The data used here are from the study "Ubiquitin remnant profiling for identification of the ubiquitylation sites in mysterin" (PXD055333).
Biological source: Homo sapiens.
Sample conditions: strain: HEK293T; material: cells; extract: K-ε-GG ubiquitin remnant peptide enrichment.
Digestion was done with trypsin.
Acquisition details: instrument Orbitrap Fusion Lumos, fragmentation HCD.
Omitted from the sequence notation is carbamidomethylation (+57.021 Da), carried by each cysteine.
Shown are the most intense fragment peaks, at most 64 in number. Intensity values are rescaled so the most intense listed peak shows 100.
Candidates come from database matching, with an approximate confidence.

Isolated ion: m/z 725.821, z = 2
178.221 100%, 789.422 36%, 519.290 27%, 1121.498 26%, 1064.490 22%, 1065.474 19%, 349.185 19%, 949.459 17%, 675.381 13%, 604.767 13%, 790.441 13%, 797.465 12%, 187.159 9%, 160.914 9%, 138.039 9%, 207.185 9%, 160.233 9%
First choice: GGAGSGN(deam)CGGGVGISSR
How sure: 0.99
Mods: deamidation on N7
Molecular formula: C54H91N21O24S
Share of listed intensity explained: 48%
Species: Homo sapiens
Measured neutral mass: 1449.627 Da
Fragment ions: 789.422: y9, 519.290: y5, 1121.498: y12, 1064.490: y11, 349.185: y3, 949.459: y10, 675.381: y7, 604.767: y13++